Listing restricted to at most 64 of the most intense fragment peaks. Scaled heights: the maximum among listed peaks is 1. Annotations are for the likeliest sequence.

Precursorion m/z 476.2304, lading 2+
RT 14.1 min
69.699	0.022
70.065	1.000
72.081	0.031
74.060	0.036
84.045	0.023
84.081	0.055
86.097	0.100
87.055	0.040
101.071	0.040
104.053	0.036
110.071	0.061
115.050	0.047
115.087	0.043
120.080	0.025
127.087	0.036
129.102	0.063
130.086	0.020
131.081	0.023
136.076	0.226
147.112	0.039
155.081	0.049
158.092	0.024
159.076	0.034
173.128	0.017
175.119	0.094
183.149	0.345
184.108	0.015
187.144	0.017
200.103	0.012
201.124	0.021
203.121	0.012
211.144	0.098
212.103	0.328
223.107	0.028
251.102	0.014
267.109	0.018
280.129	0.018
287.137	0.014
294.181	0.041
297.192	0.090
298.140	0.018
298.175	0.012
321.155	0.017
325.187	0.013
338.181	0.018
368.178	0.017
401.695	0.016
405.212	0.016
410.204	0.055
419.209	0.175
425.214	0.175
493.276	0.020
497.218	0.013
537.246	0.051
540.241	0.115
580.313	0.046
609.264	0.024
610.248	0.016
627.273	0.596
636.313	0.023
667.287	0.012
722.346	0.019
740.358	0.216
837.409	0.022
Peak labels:
175.119	y1
338.181	y2
425.214	y3
540.241	y4
627.273	y5
740.358	y6
837.409	y7
419.209	y7++
115.050	b2
212.103	b3
325.187	b4
158.092	y1-NH3
321.155	y2-NH3
609.264	y5-H2O
610.248	y5-NH3
722.346	y6-H2O
410.204	y7-H2O++
87.055	a2
184.108	a3
297.192	a4
127.087	int. GP-CO
155.081	int. GP
173.128	int. LS-CO
183.149	int. PL-CO
201.124	int. LS
211.144	int. PL
223.107	int. SY-CO
251.102	int. SY
298.175	int. PLS
70.065	immonium P
86.097	immonium L/I
136.076	immonium Y
Best match: GGPLSDSYR 99%
Mods: none
Precursor mass error: +0.5 ppm
Backbone bonds with an ion: 7 of 8
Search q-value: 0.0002

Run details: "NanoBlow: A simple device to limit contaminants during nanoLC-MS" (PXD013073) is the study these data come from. The sample was taken from Mus musculus. The sample: material: brain tryptic digest; dose: 500 ng peptide injected. Cleavage enzyme: trypsin. Instrument: Q Exactive, HCD.